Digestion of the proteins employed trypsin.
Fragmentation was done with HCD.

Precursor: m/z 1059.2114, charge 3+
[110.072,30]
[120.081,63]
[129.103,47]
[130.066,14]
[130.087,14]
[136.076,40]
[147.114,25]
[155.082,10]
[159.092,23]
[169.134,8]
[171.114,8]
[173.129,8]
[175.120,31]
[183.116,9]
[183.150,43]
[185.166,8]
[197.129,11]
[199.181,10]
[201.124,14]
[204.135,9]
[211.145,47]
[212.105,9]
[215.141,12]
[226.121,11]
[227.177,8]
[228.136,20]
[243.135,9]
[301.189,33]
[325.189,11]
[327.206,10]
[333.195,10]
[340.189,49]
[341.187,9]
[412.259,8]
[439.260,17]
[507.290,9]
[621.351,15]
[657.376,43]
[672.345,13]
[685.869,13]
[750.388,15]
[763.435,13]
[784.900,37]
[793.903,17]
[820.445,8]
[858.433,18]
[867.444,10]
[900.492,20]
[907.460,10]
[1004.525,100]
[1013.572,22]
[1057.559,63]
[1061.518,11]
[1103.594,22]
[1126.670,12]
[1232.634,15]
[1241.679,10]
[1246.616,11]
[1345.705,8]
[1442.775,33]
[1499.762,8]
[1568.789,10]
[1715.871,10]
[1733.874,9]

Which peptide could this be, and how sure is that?
LNVLHWHIIDEESFPLEVPSYPNLWK (prob. 0.99)

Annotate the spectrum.
110.072 (immonium H), 120.081 (immonium F), 129.103 (y1-H2O), 130.087 (y1-NH3), 136.076 (immonium Y), 147.114 (y1), 159.092 (immonium W), 169.134 (VP-CO internal), 183.150 (PL-CO internal), 197.129 (VP internal), 199.181 (II-CO internal), 211.145 (PL internal), 212.105 (PN internal), 215.141 (LE-CO internal), 227.177 (II internal), 228.136 (b2), 243.135 (LE internal), 325.189 (PNL internal), 327.206 (b3), 333.195 (y2), 340.189 (PLE internal), 439.260 (PLEV internal), 507.290 (b8^2+), 621.351 (b10^2+), 657.376 (y5), 685.869 (b11^2+), 750.388 (b12^2+), 763.435 (b6), 784.900 (b13-H2O^2+), 793.903 (b13^2+), 820.445 (y6), 858.433 (b14-H2O^2+), 867.444 (b14^2+), 900.492 (b7), 907.460 (y7), 1004.525 (y8), 1013.572 (b8), 1103.594 (y9), 1126.670 (b9), 1232.634 (y10), 1241.679 (b10), 1345.705 (y11), 1442.775 (y12), 1499.762 (b12), 1568.789 (b13-H2O), 1715.871 (b14-H2O), 1733.874 (b14)